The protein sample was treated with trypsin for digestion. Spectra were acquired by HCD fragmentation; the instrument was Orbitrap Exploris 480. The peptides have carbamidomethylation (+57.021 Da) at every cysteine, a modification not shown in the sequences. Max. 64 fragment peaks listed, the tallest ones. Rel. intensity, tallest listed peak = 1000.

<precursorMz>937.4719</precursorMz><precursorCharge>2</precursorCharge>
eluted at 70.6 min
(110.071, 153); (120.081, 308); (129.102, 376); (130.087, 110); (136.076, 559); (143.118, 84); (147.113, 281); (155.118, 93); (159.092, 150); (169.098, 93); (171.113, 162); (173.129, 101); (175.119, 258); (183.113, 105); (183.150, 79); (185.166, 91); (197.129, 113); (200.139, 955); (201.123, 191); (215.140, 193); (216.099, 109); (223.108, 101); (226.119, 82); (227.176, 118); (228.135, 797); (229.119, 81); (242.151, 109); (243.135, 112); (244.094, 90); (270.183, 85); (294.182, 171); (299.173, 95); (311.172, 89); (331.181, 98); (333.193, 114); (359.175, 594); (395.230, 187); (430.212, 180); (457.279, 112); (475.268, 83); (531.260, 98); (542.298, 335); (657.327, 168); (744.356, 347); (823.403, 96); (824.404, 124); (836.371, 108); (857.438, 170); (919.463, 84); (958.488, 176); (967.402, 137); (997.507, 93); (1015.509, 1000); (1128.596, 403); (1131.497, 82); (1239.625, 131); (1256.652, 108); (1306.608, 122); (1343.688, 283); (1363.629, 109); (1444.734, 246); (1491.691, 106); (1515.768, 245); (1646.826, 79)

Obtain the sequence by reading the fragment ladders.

Charge 2+ and m/z 937.4719 put the neutral mass of the precursor at 1872.929 Da.

y ions in order from the C-terminus, measured from water plus a proton (19.018):
y1 147.113: +128.095 = K
y2 294.182: +147.069 = F
y3 395.230: +101.048 = T
y4 542.298: +147.068 = F
y5 657.327: +115.029 = D
y6 744.356: +87.029 = S
y7 857.438: +113.082 = L/I
y8 958.488: +101.050 = T
y9 1015.509: +57.021 = G
y10 1128.596: +113.087 = L/I
y11 1256.652: +128.056 = Q
y12 1343.688: +87.036 = S
y13 1444.734: +101.046 = T
y14 1515.768: +71.034 = A
From the last y ion to the intact peptide (MH+): 358.17 = a gap, not read here

b ladder, starting at 1.007 for a proton, read from the N-terminus:
b2 228.135: +227.128 = possibly A + R, or L/I + N, or Q + V (order not shown)
b3 359.175: +131.040 = M
b4 430.212: +71.037 = A
b5 531.260: +101.048 = T

Combined: [227.128 Da]MATSQLGTLSDFTFK. These steps give only the mass of each gap. L stands for leucine or isoleucine, which have the same mass.

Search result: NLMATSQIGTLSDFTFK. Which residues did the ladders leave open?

NL weighs 227.127, for the gap of 227.128.
Whole peptide: calculated 1872.929 Da, measured 1872.929.

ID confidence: very high
Peak annotations: 147.113: y1; 294.182: y2; 395.230: y3; 542.298: y4; 657.327: y5; 744.356: y6; 857.438: y7; 958.488: y8; 1015.509: y9; 1128.596: y10; 1256.652: y11; 1343.688: y12; 1444.734: y13; 1515.768: y14; 228.135: b2; 359.175: b3; 430.212: b4; 531.260: b5; 129.102: y1-H2O; 130.087: y1-NH3; 997.507: y9-H2O; 1239.625: y11-NH3; 200.139: a2; 331.181: a3; 143.118: internal-IG-CO; 171.113: internal-IG; 173.129: internal-LS-CO; 183.113: internal-LS-H2O; 197.129: internal-TL-H2O; 201.123: internal-LS; 215.140: internal-TL; 216.099: internal-SQ; 242.151: internal-QI; 299.173: internal-QIG; 120.081: imm F